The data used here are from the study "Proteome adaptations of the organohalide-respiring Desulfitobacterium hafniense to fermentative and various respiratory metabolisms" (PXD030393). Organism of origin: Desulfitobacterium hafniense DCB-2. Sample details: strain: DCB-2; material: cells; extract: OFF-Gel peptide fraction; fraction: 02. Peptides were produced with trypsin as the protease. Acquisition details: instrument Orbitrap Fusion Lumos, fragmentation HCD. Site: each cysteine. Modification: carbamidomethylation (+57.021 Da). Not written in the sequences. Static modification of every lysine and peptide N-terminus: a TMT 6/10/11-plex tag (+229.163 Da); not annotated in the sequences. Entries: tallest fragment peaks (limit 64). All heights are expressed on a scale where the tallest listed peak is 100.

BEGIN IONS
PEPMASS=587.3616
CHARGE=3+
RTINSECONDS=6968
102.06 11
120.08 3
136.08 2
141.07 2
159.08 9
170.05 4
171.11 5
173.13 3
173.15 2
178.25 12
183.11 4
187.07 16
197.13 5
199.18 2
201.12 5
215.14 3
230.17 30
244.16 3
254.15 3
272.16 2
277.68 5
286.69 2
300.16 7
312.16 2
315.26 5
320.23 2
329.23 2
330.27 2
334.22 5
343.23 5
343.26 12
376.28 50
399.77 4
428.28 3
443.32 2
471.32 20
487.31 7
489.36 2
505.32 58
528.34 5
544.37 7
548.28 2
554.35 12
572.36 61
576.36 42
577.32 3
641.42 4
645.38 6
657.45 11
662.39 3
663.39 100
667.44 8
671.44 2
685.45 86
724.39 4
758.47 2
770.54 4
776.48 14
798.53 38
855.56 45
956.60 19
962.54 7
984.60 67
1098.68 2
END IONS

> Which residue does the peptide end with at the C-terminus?
Lysine, i.e. K.

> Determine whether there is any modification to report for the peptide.
No, nothing to report.

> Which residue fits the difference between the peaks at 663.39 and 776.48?
Taking the difference yields 113.09, in agreement with leucine or isoleucine (L/I), residue mass 113.08.

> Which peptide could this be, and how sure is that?
LQTLLGEISAEK (99%)

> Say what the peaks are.
m/z 663.39: y4+
m/z 685.45: b4+
m/z 984.60: b7+
m/z 572.36: b3+
m/z 505.32: y2+
m/z 376.28: y1+
m/z 855.56: b6+
m/z 576.36: y3+
m/z 798.53: b5+
m/z 230.17: tag ion
m/z 471.32: b2+
m/z 956.60: a7+
m/z 187.07: GE internal
m/z 776.48: y5+
m/z 343.26: b1+
m/z 554.35: b3-H2O+
m/z 657.45: a4+
m/z 102.06: imm E
m/z 159.08: SA internal
m/z 667.44: b4-H2O+
m/z 300.16: LGE internal
m/z 962.54: y7+
m/z 487.31: y2-H2O+
m/z 544.37: a3+
m/z 645.38: y10++
m/z 201.12: IS internal
m/z 171.11: LG internal
m/z 197.13: TL-H2O internal
m/z 315.26: a1+
m/z 770.54: a5+
m/z 183.11: IS-H2O internal
m/z 254.15: ISA-H2O internal
m/z 173.13: IS-CO internal
m/z 244.16: y2-H2O++
m/z 215.14: TL internal
m/z 443.32: a2+
m/z 141.07: SA-H2O internal
m/z 272.16: ISA internal
m/z 758.47: y5-H2O+

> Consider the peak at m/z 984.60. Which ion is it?
The identity of the m/z 984.60 peak is b7+: the first 7 residues (LQTLLGE), charge 1+.

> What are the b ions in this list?
b1, b2, b3, b4, b5, b6 and b7.